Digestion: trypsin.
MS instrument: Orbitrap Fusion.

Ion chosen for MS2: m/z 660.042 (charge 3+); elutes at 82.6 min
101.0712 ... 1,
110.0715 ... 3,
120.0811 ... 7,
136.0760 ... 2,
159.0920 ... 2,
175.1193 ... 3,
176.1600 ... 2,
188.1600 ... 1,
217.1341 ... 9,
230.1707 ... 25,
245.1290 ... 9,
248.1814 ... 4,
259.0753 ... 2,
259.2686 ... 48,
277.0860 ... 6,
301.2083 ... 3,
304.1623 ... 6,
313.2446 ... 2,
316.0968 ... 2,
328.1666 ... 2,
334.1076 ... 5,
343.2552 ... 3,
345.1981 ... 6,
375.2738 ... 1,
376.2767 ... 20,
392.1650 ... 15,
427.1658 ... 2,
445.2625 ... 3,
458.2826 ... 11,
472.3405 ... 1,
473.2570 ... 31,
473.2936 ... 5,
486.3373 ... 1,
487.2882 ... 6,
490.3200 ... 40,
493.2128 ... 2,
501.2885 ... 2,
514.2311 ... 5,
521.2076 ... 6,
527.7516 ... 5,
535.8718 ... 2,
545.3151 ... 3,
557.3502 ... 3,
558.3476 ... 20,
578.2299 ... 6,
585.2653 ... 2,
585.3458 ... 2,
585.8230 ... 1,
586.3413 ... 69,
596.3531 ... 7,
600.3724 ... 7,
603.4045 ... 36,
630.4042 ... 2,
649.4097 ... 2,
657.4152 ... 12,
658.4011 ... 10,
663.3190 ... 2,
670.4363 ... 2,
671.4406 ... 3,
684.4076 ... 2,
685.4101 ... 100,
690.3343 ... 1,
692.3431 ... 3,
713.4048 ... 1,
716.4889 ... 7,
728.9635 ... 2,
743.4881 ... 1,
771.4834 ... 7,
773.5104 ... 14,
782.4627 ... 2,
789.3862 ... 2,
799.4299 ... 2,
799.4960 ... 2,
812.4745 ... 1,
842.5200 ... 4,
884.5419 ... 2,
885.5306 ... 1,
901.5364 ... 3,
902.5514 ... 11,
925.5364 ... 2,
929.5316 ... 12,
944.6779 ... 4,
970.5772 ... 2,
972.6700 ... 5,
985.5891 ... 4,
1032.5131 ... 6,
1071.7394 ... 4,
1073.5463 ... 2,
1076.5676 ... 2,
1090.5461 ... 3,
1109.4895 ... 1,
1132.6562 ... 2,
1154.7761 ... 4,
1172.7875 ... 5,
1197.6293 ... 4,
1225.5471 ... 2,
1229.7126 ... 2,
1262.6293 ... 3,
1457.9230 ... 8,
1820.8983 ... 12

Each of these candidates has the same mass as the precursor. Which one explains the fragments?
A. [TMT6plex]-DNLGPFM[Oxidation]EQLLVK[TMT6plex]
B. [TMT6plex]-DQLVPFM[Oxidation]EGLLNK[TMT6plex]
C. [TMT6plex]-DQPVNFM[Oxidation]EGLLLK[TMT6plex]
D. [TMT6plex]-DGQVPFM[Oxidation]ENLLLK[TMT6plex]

B, peptide [TMT6plex]-DQLVPFM[Oxidation]EGLLNK[TMT6plex]. Per candidate, the matched b and y ions number 2 for A, 14 for B, 3 for C and 2 for D.

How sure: confident
Annotated peaks: 101.07 [immonium Q], 120.08 [immonium F], 217.13 [int. PF-CO], 230.17 [intact tag], 245.13 [int. PF], 259.08 [int. M[Oxidation]E-H2O], 277.09 [int. M[Oxidation]E], 316.10 [int. M[Oxidation]EG-H2O], 334.11 [int. M[Oxidation]EG], 345.20 [b(1)], 376.28 [y(1)], 392.17 [int. PFM[Oxidation]], 445.26 [a(2)], 473.26 [b(2)], 473.29 [y(2)-NH3], 490.32 [y(2)], 521.21 [int. PFM[Oxidation]E], 545.32 [y(12)^3], 558.35 [a(3)], 578.23 [int. PFM[Oxidation]EG], 586.34 [b(3)], 603.40 [y(3)], 657.42 [a(4)], 685.41 [b(4)], 716.49 [y(4)], 773.51 [y(5)], 782.46 [b(5)], 884.54 [y(6)-H2O], 885.53 [y(6)-NH3], 901.54 [a(6)], 902.55 [y(6)], 929.53 [b(6)], 985.59 [y(7)-CH4SO], 1076.57 [b(7)], 1132.66 [y(8)-CH4SO], 1229.71 [y(9)-CH4SO], 1262.63 [b(9)]